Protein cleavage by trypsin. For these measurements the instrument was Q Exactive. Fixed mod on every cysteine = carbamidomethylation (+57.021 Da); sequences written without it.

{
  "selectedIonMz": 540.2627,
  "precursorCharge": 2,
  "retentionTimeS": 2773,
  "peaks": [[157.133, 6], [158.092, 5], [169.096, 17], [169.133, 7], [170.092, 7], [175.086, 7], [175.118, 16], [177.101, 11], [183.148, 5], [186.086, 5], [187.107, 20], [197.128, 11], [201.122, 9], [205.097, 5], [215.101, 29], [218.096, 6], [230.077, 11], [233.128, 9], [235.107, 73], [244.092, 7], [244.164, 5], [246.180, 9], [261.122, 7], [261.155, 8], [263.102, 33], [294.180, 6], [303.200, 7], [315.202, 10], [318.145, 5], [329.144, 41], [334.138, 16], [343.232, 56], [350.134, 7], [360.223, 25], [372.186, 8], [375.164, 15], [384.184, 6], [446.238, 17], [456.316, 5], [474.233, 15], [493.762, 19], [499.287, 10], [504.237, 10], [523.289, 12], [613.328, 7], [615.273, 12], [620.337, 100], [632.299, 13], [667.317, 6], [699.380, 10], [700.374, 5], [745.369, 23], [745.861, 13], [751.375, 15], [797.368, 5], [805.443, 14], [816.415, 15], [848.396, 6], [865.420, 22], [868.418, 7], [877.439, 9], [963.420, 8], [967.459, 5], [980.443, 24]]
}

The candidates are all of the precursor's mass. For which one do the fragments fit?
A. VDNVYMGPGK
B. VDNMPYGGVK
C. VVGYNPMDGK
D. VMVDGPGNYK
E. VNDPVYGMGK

The peptide is VDNMPYGGVK (B). In terms of matched b and y ions, the counts are 5 for A, 10 for B, 1 for C, 1 for D and 3 for E.

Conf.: 0.99
Assignments: {"620.337": "y6", "329.144": "b3", "215.101": "b2", "360.223": "y4", "980.443": "y9", "865.420": "y8", "187.107": "a2", "474.233": "int. PYGGV", "375.164": "int. PYGG", "751.375": "y7", "523.289": "y5", "246.180": "y2", "963.420": "y9-NH3", "303.200": "y3", "848.396": "y8-NH3", "318.145": "int. PYG"}